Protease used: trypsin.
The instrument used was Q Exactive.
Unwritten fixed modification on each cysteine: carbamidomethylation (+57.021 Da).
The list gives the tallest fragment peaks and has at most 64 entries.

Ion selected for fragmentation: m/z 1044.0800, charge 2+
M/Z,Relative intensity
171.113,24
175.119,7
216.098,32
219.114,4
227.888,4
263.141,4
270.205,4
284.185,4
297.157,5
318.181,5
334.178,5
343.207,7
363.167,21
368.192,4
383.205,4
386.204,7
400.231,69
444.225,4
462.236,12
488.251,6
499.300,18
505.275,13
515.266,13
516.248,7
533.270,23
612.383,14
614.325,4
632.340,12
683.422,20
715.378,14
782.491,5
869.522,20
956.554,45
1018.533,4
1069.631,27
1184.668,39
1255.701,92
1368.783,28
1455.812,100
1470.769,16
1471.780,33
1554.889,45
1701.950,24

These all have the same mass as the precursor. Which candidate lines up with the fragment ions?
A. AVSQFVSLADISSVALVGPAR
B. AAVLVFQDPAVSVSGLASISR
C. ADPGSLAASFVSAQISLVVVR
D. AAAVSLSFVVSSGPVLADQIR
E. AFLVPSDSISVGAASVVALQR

It's A: AVSQFVSLADISSVALVGPAR. Ion types: b and y; matched: 21 for A, 1 for B, 1 for C, 1 for D and 2 for E.

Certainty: 99%
Peak assignments: 175.119 -> y1; 343.207 -> y3; 400.231 -> y4; 499.300 -> y5; 612.383 -> y6; 683.422 -> y7; 782.491 -> y8; 869.522 -> y9; 956.554 -> y10; 1069.631 -> y11; 1184.668 -> y12; 1255.701 -> y13; 1368.783 -> y14; 1455.812 -> y15; 1554.889 -> y16; 1701.950 -> y17; 171.113 -> b2; 386.204 -> b4; 533.270 -> b5; 632.340 -> b6; 1018.533 -> b10; 383.205 -> y4-NH3; 368.192 -> b4-H2O; 515.266 -> b5-H2O; 516.248 -> b5-NH3; 614.325 -> b6-H2O; 505.275 -> a5; 216.098 -> int. SQ; 334.178 -> int. FVS; 363.167 -> int. SQF; 462.236 -> int. VSQF